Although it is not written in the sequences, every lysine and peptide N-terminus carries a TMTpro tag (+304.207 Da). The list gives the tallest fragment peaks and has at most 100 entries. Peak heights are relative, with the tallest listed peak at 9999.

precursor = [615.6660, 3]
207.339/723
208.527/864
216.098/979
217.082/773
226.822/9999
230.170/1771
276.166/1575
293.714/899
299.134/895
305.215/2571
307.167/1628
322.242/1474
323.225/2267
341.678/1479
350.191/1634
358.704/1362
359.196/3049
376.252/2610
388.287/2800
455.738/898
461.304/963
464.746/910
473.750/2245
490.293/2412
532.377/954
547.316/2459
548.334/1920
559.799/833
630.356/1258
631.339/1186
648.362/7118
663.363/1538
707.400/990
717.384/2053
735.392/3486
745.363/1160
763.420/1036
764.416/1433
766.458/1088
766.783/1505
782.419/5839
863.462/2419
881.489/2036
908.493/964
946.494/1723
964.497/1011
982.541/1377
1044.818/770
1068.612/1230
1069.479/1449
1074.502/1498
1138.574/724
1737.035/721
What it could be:
  ANGTSQTVKDN[Deamidated]T, probability 0.90
Modified residues: deamidation on N11 | Molecular formula: C64[13C]14H131N17[15N]4O29 | Monoisotopic mass: 1843.9773 Da | Order not shown by the fragments: K9-T12
Peak identities:
648.362  b4
782.419  y4
735.392  b5
376.252  b1
305.215  cleaved tag
547.316  b3
863.462  b6
490.293  b2
717.384  b5-H2O
881.489  y5
946.494  b7-H2O
663.363  internal-KDN[Deamidated]
764.416  y4-H2O
982.541  y6
630.356  b4-H2O
631.339  b4-NH3
964.497  b7
707.400  a5
217.082  y2-H2O

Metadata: Protease for the digest: trypsin. The mass spectrometer used for acquisition was Orbitrap Fusion Lumos.